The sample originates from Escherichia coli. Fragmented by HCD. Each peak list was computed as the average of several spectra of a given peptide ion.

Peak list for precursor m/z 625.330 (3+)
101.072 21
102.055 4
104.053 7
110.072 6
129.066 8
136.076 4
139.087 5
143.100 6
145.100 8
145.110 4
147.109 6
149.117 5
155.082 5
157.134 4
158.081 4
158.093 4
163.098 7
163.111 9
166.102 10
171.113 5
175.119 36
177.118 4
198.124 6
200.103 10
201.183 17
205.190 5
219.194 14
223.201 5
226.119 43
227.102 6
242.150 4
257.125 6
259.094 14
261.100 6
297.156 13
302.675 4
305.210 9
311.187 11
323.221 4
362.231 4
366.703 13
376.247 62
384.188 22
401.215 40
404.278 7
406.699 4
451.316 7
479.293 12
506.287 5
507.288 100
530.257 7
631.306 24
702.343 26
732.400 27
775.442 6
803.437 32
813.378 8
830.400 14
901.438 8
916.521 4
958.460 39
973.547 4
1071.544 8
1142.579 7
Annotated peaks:
  507.29 b2
  376.25 b1
  226.12 internal PQ
  401.22 y3
  958.46 y9
  175.12 y1
  803.44 b5
  732.40 b4
  702.34 y6
  631.31 y5
  384.19 y3-NH3
  101.07 Imm-Q
  830.40 y7
  297.16 internal PQA
  479.29 a2
  200.10 internal QA
  305.21 cleaved tag
  129.07 internal GA
  813.38 y7-NH3
  1071.54 y10
  901.44 y8
  530.26 y4
  104.05 Imm-M
  1142.58 y11
  257.13 internal GAQ
  198.12 internal PQ-CO
  775.44 a5
  227.10 internal EP
  171.11 internal LG
  242.15 internal ALG
  406.70 y7-H2O 2+
  158.09 y1-NH3
  973.55 b7
  916.52 b6
  102.06 Imm-E
Proposed peptide: (+304.21)-AMPQALGAQATEPER
Certainty: confident
Modifications: an iTRAQ 8-plex tag on the N-terminus
Share of listed intensity explained: 76%
Bond coverage: 12 of 14
Organism: Escherichia coli
Order not shown by the fragments: P3-Q4, P13-E14